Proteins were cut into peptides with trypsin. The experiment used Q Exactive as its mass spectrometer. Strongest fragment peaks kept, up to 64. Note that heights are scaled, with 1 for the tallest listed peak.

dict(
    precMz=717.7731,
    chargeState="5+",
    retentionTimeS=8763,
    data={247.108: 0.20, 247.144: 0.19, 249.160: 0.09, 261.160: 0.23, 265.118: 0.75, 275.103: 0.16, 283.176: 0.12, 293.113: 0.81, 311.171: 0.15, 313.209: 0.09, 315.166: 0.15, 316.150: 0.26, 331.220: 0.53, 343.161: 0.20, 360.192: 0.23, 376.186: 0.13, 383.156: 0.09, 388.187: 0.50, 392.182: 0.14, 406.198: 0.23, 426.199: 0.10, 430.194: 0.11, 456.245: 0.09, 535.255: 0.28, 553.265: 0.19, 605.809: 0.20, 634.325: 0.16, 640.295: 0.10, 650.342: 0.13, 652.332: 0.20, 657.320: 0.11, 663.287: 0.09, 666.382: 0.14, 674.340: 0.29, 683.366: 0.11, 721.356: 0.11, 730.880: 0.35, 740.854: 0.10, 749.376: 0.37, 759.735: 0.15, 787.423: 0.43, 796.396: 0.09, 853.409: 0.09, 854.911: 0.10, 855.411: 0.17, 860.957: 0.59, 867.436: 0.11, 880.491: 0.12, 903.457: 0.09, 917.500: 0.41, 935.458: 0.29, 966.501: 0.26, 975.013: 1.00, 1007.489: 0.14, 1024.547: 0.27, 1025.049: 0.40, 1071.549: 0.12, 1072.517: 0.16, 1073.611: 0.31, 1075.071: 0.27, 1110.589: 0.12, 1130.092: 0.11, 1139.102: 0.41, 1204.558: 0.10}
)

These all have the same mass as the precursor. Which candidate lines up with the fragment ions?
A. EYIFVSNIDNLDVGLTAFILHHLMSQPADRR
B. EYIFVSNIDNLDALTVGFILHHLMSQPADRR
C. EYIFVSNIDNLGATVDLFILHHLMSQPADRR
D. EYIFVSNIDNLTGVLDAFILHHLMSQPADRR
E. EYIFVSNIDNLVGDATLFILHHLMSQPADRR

Select C (EYIFVSNIDNLGATVDLFILHHLMSQPADRR). How many b and y ions does each candidate match? 14 for A, 14 for B, 21 for C, 14 for D and 15 for E.

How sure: very strong, 99%
Matched peaks: 247.144 = internal FV | 261.160 = internal IF | 265.118 = a2+ | 275.103 = b2-H2O+ | 293.113 = b2+ | 313.209 = y2-H2O+ | 315.166 = internal SNI | 316.150 = internal TVD | 331.220 = y2+ | 343.161 = internal NID | 376.186 = internal DLF | 388.187 = b3-H2O+ | 406.198 = b3+ | 430.194 = internal SNID | 456.245 = internal IDNL | 535.255 = b4-H2O+ | 553.265 = b4+ | 605.809 = y10++ | 634.325 = b5-H2O+ | 650.342 = y16+++ | 652.332 = b5+ | 674.340 = y11++ | 683.366 = y17+++ | 721.356 = b6-H2O+ | 730.880 = y12++ | 759.735 = y20+++ | 787.423 = y13++ | 853.409 = b7+ | 860.957 = y14++ | 917.500 = y15++ | 966.501 = b8+ | 975.013 = y16++ | 1024.547 = y17++ | 1025.049 = y17++ iso1 | 1075.071 = y18++ | 1110.589 = y19++ | 1130.092 = y20-H2O++ | 1139.102 = y20++